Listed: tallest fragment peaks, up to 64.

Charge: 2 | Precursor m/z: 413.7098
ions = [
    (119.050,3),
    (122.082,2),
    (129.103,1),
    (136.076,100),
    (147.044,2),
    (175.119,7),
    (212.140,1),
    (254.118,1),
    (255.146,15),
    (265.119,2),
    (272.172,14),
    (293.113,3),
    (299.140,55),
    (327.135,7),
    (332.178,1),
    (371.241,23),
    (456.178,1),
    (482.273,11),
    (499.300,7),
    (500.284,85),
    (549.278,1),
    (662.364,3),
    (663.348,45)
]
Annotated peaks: 136.08 is imm. Y | 175.12 is y1 | 255.15 is y2-NH3 | 265.12 is int YQ(deam)-CO | 272.17 is y2 | 293.11 is int YQ(deam) | 299.14 is a2 | 327.14 is b2 | 332.18 is y5++ | 371.24 is y3 | 456.18 is b3 | 482.27 is y4-H2O | 500.28 is y4 | 663.35 is y5
Interpretation: YYQ(deam)VPR
Estimated probability: 99%
Modifications: deamidation on Q3 | Theoretical neutral mass: 825.4021 Da | Intensity explained: 94% | Cleavages seen: 5 of 5 | Protein's organism: Homo sapiens | Neutral mass: 825.405 Da | Residues the ladder does not order: none

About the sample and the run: The analysed material came from Homo sapiens. Proteolytic enzyme: trypsin. Peptide fragmentation: HCD.